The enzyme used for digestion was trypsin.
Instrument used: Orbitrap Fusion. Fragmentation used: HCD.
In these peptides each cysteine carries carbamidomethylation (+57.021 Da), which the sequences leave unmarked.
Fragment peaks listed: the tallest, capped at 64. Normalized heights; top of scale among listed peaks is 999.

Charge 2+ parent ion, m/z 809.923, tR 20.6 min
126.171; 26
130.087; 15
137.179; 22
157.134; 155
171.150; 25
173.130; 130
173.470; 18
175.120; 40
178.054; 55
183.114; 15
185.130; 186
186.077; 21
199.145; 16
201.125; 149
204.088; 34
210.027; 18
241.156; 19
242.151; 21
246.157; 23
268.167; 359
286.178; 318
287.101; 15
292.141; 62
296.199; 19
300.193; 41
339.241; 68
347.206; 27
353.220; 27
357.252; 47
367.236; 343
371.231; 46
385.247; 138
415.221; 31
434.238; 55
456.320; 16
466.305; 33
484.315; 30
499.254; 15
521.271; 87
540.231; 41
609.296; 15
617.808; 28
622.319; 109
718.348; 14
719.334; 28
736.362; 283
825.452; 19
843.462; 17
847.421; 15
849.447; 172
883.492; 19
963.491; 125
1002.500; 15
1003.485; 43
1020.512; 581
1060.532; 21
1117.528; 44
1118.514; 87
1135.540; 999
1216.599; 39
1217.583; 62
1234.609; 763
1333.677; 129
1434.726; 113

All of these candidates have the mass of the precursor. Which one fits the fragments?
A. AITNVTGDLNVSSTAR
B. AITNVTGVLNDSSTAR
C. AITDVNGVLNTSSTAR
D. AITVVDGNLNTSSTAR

It is D, AITVVDGNLNTSSTAR. The number of matched b and y ions is 9 for A, 9 for B, 13 for C and 20 for D.

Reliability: high
Peak annotations: 157.13 -> a2, 171.15 -> internal VV-CO, 173.13 -> internal TV-CO, 175.12 -> y1, 183.11 -> internal TV-H2O, 185.13 -> b2, 199.15 -> internal VV, 201.13 -> internal TV, 246.16 -> y2, 268.17 -> b3-H2O, 286.18 -> b3, 287.10 -> internal DGN, 300.19 -> internal TVV, 347.21 -> y3, 357.25 -> a4, 367.24 -> b4-H2O, 385.25 -> b4, 415.22 -> internal TVVD, 434.24 -> y4, 456.32 -> a5, 466.31 -> b5-H2O, 484.32 -> b5, 521.27 -> y5, 609.30 -> y12-NH3²⁺, 617.81 -> y12²⁺, 622.32 -> y6, 718.35 -> y7-H2O, 719.33 -> y7-NH3, 736.36 -> y7, 849.45 -> y8, 883.49 -> b9, 963.49 -> y9, 1002.50 -> y10-H2O, 1003.49 -> y10-NH3, 1020.51 -> y10, 1117.53 -> y11-H2O, 1118.51 -> y11-NH3, 1135.54 -> y11, 1216.60 -> y12-H2O, 1217.58 -> y12-NH3, 1234.61 -> y12, 1333.68 -> y13, 1434.73 -> y14